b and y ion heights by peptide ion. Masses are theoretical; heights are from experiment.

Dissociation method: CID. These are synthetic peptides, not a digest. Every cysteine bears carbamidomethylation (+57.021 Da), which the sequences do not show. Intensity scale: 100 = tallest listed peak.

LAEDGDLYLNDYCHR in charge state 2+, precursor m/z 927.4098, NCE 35
312.178,6% [y2]
314.171,1% [b3]
429.198,6% [b4]
472.209,18% [y3]
486.219,3% [b5]
489.217,2% [y7(2+)]
570.748,1% [y8(2+)]
601.246,14% [b6]
627.290,11% [y9(2+)]
635.272,63% [y4]
684.804,4% [y10(2+)]
713.314,82% [y11(2+)]
714.330,20% [b7]
750.299,33% [y5]
770.828,33% [y12(2+)]
835.349,34% [y13(2+)]
840.354,1% [b14(2+)]
864.342,86% [y6]
870.868,10% [y14(2+)]
877.394,22% [b8]
977.426,100% [y7]
990.478,10% [b9]
1104.521,6% [b10]
1140.489,86% [y8]
1219.548,18% [b11]
1253.573,45% [y9]
1368.600,7% [y10]
1382.611,2% [b12]
1425.622,11% [y11]
1540.649,4% [y12]
1542.642,2% [b13]
1669.691,2% [y13]
1679.701,8% [b14]
1740.728,1% [y14]

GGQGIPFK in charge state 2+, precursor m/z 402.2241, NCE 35
115.050,1% [b2]
147.113,3% [y1]
243.109,13% [b3]
294.181,3% [y2]
300.130,5% [b4]
345.203,48% [y6(2+)]
373.713,3% [y7(2+)]
391.234,100% [y3]
413.214,43% [b5]
504.318,6% [y4]
510.267,2% [b6]
561.340,53% [y5]
657.336,7% [b7]
689.398,3% [y6]
746.420,1% [y7]

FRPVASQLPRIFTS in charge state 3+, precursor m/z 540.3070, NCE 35
201.118,1% [b3(2+)]
207.098,5% [y2]
286.171,1% [b5(2+)]
304.177,1% [b2]
312.179,1% [y5(2+)]
329.687,2% [b6(2+)]
354.166,3% [y3]
360.706,13% [y6(2+)]
393.716,13% [b7(2+)]
401.230,1% [b3]
417.248,4% [y7(2+)]
450.259,100% [b8(2+)]
467.250,1% [y4]
481.277,2% [y8(2+)]
498.785,1% [b9(2+)]
500.298,1% [b4]
524.793,3% [y9(2+)]
560.311,1% [y10(2+)]
571.335,3% [b5]
576.835,6% [b10(2+)]
609.846,1% [y11(2+)]
623.351,1% [y5]
633.378,11% [b11(2+)]
658.367,3% [b6]
658.372,3% [y12(2+)]
706.912,61% [b12(2+)]
720.404,59% [y6]
736.423,1% [y13(2+)]
757.436,96% [b13(2+)]
786.426,14% [b7]
833.488,6% [y7]
899.510,8% [b8]
961.547,1% [y8]
1048.579,1% [y9]
1119.616,1% [y10]

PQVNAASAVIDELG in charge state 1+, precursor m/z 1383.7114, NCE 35
439.230,9% [b4]
510.267,9% [b5]
546.277,1% [y5]
581.304,15% [b6]
645.345,1% [y6]
668.336,8% [b7]
716.383,2% [y7]
739.373,17% [b8]
803.415,4% [y8]
838.442,36% [b9]
874.452,2% [y9]
945.489,1% [y10]
951.526,46% [b10]
1059.532,1% [y11]
1066.553,57% [b11]
1158.600,3% [y12]
1195.595,59% [b12]
1286.659,1% [y13]
1308.679,100% [b13]

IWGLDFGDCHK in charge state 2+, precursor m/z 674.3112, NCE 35
284.172,14% [y2]
300.171,23% [b2]
357.192,21% [b3]
382.163,4% [y6(2+)]
439.677,6% [y7(2+)]
444.202,16% [y3]
470.276,8% [b4]
496.219,5% [y8(2+)]
524.729,32% [y9(2+)]
559.229,13% [y4]
585.303,20% [b5]
601.258,15% [b10(2+)]
616.251,29% [y5]
617.769,77% [y10(2+)]
732.372,7% [b6]
763.319,48% [y6]
789.393,9% [b7]
878.346,53% [y7]
904.420,21% [b8]
991.430,16% [y8]
1048.452,100% [y9]
1064.451,2% [b9]
1201.510,18% [b10]
1234.531,5% [y10]

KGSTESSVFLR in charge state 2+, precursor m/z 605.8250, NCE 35
175.119,2% [y1]
186.124,4% [b2]
252.127,1% [b5(2+)]
273.156,2% [b3]
288.203,3% [y2]
295.643,1% [b6(2+)]
339.159,2% [b7(2+)]
354.706,1% [y6(2+)]
374.203,1% [b4]
419.227,1% [y7(2+)]
435.271,12% [y3]
462.227,1% [b9(2+)]
503.246,9% [b5]
518.769,1% [b10(2+)]
534.340,10% [y4]
541.777,2% [y10(2+)]
590.278,5% [b6]
621.372,15% [y5]
677.310,4% [b7]
708.404,53% [y6]
776.378,8% [b8]
837.446,27% [y7]
923.447,9% [b9]
938.494,18% [y8]
1025.526,23% [y9]
1036.531,12% [b10]
1082.548,100% [y10]